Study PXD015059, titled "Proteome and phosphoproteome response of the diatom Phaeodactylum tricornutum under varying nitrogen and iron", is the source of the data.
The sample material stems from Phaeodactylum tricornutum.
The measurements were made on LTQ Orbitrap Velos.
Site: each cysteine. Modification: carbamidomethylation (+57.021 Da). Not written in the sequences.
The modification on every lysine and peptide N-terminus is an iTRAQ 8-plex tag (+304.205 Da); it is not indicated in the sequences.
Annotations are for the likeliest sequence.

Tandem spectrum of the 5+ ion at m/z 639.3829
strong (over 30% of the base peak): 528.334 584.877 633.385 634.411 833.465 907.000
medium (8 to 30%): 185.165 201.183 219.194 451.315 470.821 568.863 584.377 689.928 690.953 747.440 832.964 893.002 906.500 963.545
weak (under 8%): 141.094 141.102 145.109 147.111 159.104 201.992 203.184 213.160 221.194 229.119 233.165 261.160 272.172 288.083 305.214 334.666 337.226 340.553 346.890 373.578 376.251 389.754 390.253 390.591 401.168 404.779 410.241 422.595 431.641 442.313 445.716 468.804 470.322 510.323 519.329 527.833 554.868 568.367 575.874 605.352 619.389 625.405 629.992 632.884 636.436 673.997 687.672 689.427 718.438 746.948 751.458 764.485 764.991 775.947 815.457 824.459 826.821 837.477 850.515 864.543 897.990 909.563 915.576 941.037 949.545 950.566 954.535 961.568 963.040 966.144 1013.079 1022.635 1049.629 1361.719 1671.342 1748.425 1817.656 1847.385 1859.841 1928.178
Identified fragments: 451.315 -> y1, 442.313 -> y2++, 470.821 -> y3++, 528.334 -> y4++, 584.877 -> y5++, 390.253 -> y5+++, 634.411 -> y6++, 690.953 -> y7++, 764.485 -> y8++, 850.515 -> y10++, 376.251 -> b1, 404.779 -> b2++, 468.804 -> b3++, 519.329 -> b4++, 568.863 -> b5++, 633.385 -> b6++, 689.928 -> b7++, 747.440 -> b8++, 775.947 -> b9++, 833.465 -> b10++, 907.000 -> b11++, 963.545 -> b12++, 1013.079 -> b13++, 575.874 -> y5-H2O++, 625.405 -> y6-H2O++, 510.323 -> b4-H2O++, 824.459 -> b10-H2O++, 897.990 -> b11-H2O++, 954.535 -> b12-H2O++, 185.165 -> internal LV-CO, 213.160 -> internal LV, 229.119 -> internal VE, 233.165 -> internal FL-CO, 261.160 -> internal FL, 288.083 -> internal DGD, 401.168 -> internal IDGD, 605.352 -> internal DGK, 718.438 -> internal LDGK, 305.214 -> whole tag, 390.591 -> y5+++ isotope, 764.991 -> y8++ isotope
Candidate: AKQTVEIDGDFLVLDGKK
Confidence in the match: confident, 99%
Other candidates: none found
Modifications: only the fixed ones; Calculated monoisotopic mass: 3191.8840 Da; Precursor mass error: -1.9 ppm; Intensity explained: 75%; Precursor neutral mass: 3191.878 Da